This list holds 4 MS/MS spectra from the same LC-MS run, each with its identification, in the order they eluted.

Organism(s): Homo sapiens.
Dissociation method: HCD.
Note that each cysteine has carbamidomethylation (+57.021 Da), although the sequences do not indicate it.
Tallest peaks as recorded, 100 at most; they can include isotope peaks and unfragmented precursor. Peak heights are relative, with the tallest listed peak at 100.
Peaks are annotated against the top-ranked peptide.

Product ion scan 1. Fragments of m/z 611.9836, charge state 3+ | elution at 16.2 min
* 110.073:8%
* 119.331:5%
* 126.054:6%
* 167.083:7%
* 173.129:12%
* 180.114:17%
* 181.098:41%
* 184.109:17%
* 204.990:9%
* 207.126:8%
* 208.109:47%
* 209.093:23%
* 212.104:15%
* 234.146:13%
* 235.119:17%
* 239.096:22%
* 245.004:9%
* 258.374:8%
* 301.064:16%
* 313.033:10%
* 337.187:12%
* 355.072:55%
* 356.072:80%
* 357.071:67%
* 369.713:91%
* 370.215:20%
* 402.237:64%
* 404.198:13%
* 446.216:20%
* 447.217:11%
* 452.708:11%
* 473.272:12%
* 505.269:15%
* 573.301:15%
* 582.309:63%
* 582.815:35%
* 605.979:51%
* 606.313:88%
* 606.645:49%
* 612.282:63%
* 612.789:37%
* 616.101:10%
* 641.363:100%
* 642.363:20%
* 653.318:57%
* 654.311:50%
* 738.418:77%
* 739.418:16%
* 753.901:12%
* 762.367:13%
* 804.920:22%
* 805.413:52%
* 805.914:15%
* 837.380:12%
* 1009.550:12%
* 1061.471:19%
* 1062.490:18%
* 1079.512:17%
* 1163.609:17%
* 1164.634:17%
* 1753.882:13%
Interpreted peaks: 234.146 (y2 +SK) | 402.237 (y4 +PA) | 473.272 (y5 +A) | 641.363 (y7 +PA) | 738.418 (y8 +P) | 369.713 (y8 2+) | 505.269 (y11 2+ +PSS) | 1163.609 (y13 +PG) | 582.309 (y13 2+) | 804.920 (y17 2+) | 573.301 (y13-H2O 2+) | 208.109 (b2-H2O) | 209.093 (b2-NH3) | 653.318 (b6-H2O) | 654.311 (b6-NH3) | 404.198 (b8-H2O 2+) | 605.979 (prec-H2O 3+) | 606.313 (prec-NH3 3+) | 184.109 (int(PN-CO)) | 207.126 (int(PH-CO)) | 212.104 (int(PN)) | 235.119 (int(PH)) | 337.187 (int(PPAA)) | 446.216 (int(PNPH)) | 110.073 (imm H) | 370.215 (y8 2+ isotope) | 447.217 (int(PNPH) isotope) | 582.815 (y13 2+ isotope) | 606.645 (prec-NH3 3+ isotope) | 642.363 (y7 isotope) | 739.418 (y8 isotope)
Match: QPPNPHPGPSSPPAAPASK
Match probability: 0.90
Formula: C81H124N24O25
Backbone bonds with an ion: 8 of 18
Residues the ladder does not order: Q1-P2, P3-H6, P7-G8, P9-S11, P13-A14, P16-A17, S18-K19

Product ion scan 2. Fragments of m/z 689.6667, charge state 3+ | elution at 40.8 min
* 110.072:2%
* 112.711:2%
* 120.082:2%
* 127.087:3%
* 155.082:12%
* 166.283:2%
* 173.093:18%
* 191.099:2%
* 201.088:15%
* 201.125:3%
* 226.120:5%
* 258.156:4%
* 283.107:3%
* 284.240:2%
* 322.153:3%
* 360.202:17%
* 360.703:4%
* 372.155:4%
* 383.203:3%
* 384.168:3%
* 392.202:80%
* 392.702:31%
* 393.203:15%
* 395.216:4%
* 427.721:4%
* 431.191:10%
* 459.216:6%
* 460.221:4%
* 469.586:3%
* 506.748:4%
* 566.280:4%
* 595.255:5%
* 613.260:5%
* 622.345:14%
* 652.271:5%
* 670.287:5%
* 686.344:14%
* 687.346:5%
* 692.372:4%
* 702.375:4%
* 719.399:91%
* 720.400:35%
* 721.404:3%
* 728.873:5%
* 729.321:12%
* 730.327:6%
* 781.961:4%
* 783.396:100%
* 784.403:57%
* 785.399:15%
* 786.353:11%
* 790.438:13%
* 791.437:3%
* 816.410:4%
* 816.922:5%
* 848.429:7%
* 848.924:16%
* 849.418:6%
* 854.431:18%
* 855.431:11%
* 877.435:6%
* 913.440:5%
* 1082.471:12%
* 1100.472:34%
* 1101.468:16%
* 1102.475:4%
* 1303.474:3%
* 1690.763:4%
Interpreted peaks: 322.153 (y2 +M[+15.9949]R) | 459.216 (y3 +H) | 686.344 (y6 +GAV) | 783.396 (y7 +P) | 392.202 (y7 2+) | 854.431 (y8 +A) | 427.721 (y8 2+) | 848.429 (y17 2+) | 201.088 (b2 +AE) | 372.155 (b5 +GGG) | 613.260 (b8 +PGS) | 670.287 (b9 +G) | 1100.472 (b13) | 258.156 (y2-CH4SO) | 395.216 (y3-CH4SO) | 622.345 (y6-CH4SO) | 719.399 (y7-CH4SO) | 360.202 (y7-CH4SO 2+) | 790.438 (y8-CH4SO) | 595.255 (b8-H2O) | 652.271 (b9-H2O) | 173.093 (a2) | 127.087 (int(GP-CO)) | 155.082 (int(GP)) | 226.120 (int(APG)) | 431.191 (int(PFAD)) | 110.072 (imm H) | 120.082 (imm F) | 360.703 (y7-CH4SO 2+ isotope) | 392.702 (y7 2+ isotope) | 393.203 (y7 2+ 2nd isotope) | 460.221 (y3 isotope) | 687.346 (y6 isotope) | 720.400 (y7-CH4SO isotope) | 721.404 (y7-CH4SO 2nd isotope) | 784.403 (y7 isotope) | 791.437 (y8-CH4SO isotope) | 855.431 (y8 isotope) | 1101.468 (b13 isotope) | 1102.475 (b13 2nd isotope)
Match: AEGGGPGSGPFADLAPGAVHM[+15.9949]R
Match probability: 0.90
Formula: C88H135N27O29S
Backbone bonds with an ion: 10 of 21
Residues the ladder does not order: A1-E2, P6-S8, P10-D13, G17-V19, M21-R22

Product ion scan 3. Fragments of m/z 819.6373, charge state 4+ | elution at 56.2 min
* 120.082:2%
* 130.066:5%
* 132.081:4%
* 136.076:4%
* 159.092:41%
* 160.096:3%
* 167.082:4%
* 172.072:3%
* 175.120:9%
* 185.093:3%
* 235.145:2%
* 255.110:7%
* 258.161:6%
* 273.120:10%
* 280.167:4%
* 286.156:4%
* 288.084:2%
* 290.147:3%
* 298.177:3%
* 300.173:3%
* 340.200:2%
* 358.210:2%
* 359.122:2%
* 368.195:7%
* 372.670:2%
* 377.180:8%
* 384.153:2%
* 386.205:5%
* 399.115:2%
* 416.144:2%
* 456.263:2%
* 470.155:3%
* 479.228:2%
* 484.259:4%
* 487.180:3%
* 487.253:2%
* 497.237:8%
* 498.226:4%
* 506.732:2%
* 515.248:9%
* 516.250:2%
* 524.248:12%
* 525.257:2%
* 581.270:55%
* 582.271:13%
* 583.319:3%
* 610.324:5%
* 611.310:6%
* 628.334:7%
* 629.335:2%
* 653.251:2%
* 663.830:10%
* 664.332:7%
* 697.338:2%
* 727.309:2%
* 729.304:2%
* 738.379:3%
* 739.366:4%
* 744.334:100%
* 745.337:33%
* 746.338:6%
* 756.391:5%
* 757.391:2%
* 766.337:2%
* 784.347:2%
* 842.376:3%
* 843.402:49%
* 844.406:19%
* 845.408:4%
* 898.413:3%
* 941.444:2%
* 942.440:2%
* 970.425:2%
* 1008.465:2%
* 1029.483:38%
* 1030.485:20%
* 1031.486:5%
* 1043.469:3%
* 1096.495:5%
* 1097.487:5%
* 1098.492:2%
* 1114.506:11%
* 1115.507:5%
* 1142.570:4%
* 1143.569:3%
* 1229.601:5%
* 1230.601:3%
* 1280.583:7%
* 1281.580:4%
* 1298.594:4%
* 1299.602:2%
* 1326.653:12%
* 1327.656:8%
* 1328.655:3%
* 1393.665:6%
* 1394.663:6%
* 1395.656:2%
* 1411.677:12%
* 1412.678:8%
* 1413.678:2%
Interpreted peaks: 175.120 (y1 +R) | 290.147 (y2 +D) | 377.180 (y3 +S) | 524.248 (y4 +F) | 581.270 (y5 +G) | 744.334 (y6 +Y) | 372.670 (y6 2+) | 843.402 (y7 +V) | 1029.483 (y8 +W) | 515.248 (y8 2+) | 1142.570 (y9 +L) | 1229.601 (y10 +S) | 1326.653 (y11 +P) | 663.830 (y11 2+) | 273.120 (y2-NH3) | 727.309 (y6-NH3) | 506.732 (y8-NH3 2+) | 167.082 (int(PS-H2O)) | 172.072 (int(GN)) | 185.093 (int(PS)) | 258.161 (int(WV-CO)) | 280.167 (int(PSL-H2O)) | 286.156 (int(WV)) | 288.084 (int(GDD)) | 298.177 (int(PSL)) | 300.173 (int(LW)) | 359.122 (int(GDDA)) | 386.205 (int(GNTI)) | 416.144 (int(QGDD)) | 484.259 (int(PSLW)) | 120.082 (imm F) | 136.076 (imm Y) | 159.092 (imm W) | 160.096 (imm W isotope) | 525.257 (y4 isotope) | 582.271 (y5 isotope) | 664.332 (y11 2+ isotope) | 745.337 (y6 isotope) | 746.338 (y6 2nd isotope) | 844.406 (y7 isotope) | 845.408 (y7 2nd isotope) | 1030.485 (y8 isotope) | 1031.486 (y8 2nd isotope) | 1143.569 (y9 isotope) | 1230.601 (y10 isotope) | 1327.656 (y11 isotope) | 1328.655 (y11 2nd isotope)
Match: [+42.0106]-FEGANFKGNTIEIQGDDAPSLWVYGFSDR
Match probability: 0.90
Formula: C148H211N37O48
Backbone bonds with an ion: 11 of 28
Residues the ladder does not order: F1-A18

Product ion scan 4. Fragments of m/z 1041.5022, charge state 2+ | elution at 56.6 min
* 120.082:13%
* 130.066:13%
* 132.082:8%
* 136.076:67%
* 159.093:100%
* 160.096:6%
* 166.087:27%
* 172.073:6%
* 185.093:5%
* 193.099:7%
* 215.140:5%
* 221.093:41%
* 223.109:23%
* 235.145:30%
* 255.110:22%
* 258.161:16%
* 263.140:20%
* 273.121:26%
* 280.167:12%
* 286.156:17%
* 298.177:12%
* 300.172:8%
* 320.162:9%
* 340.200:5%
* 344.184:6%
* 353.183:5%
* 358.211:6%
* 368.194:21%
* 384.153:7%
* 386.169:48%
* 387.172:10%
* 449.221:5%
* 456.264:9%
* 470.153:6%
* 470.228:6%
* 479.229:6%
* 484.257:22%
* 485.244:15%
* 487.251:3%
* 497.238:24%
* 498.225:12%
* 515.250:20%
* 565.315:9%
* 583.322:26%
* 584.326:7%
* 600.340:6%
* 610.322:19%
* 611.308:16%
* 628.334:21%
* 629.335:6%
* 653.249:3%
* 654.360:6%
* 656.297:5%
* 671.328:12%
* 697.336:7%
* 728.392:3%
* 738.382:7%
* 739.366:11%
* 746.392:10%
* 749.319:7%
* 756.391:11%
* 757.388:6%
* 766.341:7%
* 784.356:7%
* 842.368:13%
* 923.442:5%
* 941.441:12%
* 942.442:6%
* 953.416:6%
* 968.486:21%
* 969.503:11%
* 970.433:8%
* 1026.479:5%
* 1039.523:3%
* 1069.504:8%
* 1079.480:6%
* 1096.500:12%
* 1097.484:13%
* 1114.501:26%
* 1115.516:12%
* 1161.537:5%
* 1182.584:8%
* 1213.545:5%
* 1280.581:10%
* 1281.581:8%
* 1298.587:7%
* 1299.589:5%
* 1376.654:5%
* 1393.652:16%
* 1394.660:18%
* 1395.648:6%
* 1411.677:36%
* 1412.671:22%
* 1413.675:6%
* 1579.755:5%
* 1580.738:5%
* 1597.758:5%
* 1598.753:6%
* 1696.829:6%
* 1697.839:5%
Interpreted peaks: 166.087 (y1 +F) | 223.109 (y2 +G) | 386.169 (y3 +Y) | 485.244 (y4 +V) | 671.328 (y5 +W) | 968.486 (y8 +PSL) | 1039.523 (y9 +A) | 172.073 (b2 +GN) | 273.121 (b3 +T) | 515.250 (b5 +IE) | 628.334 (b6 +I) | 756.391 (b7 +Q) | 1114.501 (b11) | 1298.587 (b13 +PS) | 1411.677 (b14 +L) | 1597.758 (b15 +W) | 1696.829 (b16 +V) | 255.110 (b3-H2O) | 368.194 (b4-H2O) | 497.238 (b5-H2O) | 498.225 (b5-NH3) | 610.322 (b6-H2O) | 611.308 (b6-NH3) | 738.382 (b7-H2O) | 739.366 (b7-NH3) | 1096.500 (b11-H2O) | 1097.484 (b11-NH3) | 1280.581 (b13-H2O) | 1393.652 (b14-H2O) | 1394.660 (b14-NH3) | 1579.755 (b15-H2O) | 1580.738 (b15-NH3) | 487.251 (a5) | 600.340 (a6) | 728.392 (a7) | 185.093 (int(PS)) | 193.099 (int(YG-CO)) | 215.140 (int(TI)) | 221.093 (int(YG)) | 235.145 (int(VY-CO)) | 258.161 (int(WV-CO)) | 263.140 (int(VY)) | 280.167 (int(PSL-H2O)) | 286.156 (int(WV)) | 298.177 (int(PSL)) | 300.172 (int(LW)) | 320.162 (int(VYG)) | 344.184 (int(TIE)) | 449.221 (int(WVY)) | 484.257 (int(PSLW)) | 746.392 (int(PSLWVY)) | 120.082 (imm F) | 136.076 (imm Y) | 159.093 (imm W) | 160.096 (imm W isotope) | 387.172 (y3 isotope) | 629.335 (b6 isotope) | 757.388 (b7 isotope) | 1281.581 (b13-H2O isotope) | 1299.589 (b13 isotope) | 1412.671 (b14 isotope) | 1413.675 (b14 2nd isotope) | 1598.753 (b15 isotope) | 1697.839 (b16 isotope)
Match: GNTIEIQGDDAPSLWVYGF
Match probability: 0.99
Formula: C95H136N22O31
Backbone bonds with an ion: 13 of 18
Residues the ladder does not order: G1-N2, I4-E5, G8-D10, P12-S13